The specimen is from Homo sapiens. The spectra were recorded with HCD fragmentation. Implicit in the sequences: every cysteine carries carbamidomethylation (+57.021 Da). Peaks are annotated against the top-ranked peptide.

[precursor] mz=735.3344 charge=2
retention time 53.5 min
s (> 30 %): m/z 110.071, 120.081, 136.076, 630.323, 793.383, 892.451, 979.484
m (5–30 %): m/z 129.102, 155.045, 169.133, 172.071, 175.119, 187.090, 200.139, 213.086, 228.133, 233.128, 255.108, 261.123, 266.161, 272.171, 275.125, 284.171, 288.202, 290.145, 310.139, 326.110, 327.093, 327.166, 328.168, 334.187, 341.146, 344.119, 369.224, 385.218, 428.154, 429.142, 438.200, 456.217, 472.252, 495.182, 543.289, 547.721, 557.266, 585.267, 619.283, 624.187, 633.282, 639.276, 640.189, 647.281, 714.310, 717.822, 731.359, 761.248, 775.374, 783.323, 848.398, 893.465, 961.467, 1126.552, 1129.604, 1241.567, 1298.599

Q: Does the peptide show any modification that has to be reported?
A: None.

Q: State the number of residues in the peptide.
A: Number of residues: 14.

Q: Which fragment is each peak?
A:
| m/z | ion |
|---|---|
| 284.171 | y2 +HK |
| 385.218 | y3 +T |
| 472.252 | y4 +S |
| 543.289 | y5 +A |
| 630.323 | y6 +S |
| 793.383 | y7 +Y |
| 892.451 | y8 +V |
| 979.484 | y9 +S |
| 1126.552 | y10 +F |
| 1241.567 | y11 +D |
| 1298.599 | y12 +G |
| 172.071 | b2 +GN |
| 344.119 | b4 +GD |
| 129.102 | y1-18 |
| 266.161 | y2-18 |
| 775.374 | y7-18 |
| 961.467 | y9-18 |
| 155.045 | b2-17 |
| 326.110 | b4-18 |
| 327.093 | b4-17 |
| 110.071 | immonium H |
| 120.081 | immonium F |
| 136.076 | immonium Y |

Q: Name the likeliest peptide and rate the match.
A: GNGDFSVYSASTHK
Posterior probability: 99%

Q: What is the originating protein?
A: Hypoxia-inducible factor 1-alpha inhibitor (HIF1AN, Q9NWT6), residues 86 to 99.

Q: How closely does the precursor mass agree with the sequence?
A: The calculated m/z is 735.3364, so the error is -2.7 ppm.

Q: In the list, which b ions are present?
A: b2 and b4.

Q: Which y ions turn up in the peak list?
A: y2, y3, y4, y5, y6, y7, y8, y9, y10, y11 and y12.